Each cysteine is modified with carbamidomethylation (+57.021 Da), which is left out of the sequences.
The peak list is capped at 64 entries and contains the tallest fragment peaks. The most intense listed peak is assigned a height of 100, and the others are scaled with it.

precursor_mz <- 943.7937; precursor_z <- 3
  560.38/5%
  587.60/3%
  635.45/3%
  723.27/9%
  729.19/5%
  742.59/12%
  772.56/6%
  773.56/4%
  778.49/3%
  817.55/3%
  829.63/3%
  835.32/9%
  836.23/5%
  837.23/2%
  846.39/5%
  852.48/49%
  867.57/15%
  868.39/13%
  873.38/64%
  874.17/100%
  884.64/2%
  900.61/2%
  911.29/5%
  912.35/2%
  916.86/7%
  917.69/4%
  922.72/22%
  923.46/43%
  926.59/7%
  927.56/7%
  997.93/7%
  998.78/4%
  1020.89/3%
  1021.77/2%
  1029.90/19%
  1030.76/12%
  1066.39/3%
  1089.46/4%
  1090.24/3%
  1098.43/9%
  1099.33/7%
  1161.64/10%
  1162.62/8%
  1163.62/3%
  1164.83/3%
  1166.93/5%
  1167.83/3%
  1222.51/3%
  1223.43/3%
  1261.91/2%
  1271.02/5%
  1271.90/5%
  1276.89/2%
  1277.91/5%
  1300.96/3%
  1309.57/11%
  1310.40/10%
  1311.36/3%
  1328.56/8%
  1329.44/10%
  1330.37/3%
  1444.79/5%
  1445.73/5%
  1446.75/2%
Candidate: VLPGMHHPIQM[Oxidation]KPADSEKNNAVEDR (70%); or VLPGM[Oxidation]HHPIQMKPADSEKNNAVEDR (20%)
The peaks do not settle the modification site.
Fragment annotation (best match):
b6+	635.45
y13++	723.27
y7+	817.55
y23+++	873.38
y18++	1029.90
y19++	1098.43
y10+	1161.64
y10+ iso1	1162.62
y23++	1309.57
b24++	1328.56
y13+	1444.79
y13+ iso1	1445.73

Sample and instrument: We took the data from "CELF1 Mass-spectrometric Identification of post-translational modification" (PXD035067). Species: Homo sapiens. Conditions of this sample: strain: MCF-10A; material: cells, GFP-CELF1 immunoprecipitate gel band; genotype: overexpression of GFP-tagged wild-type CELF1; extract: trypsin digest. Cleavage enzyme: trypsin. Peptides were fragmented with CID and the spectra were recorded on Orbitrap Fusion Lumos. MS2 resolution: low (0.5 m/z tolerance).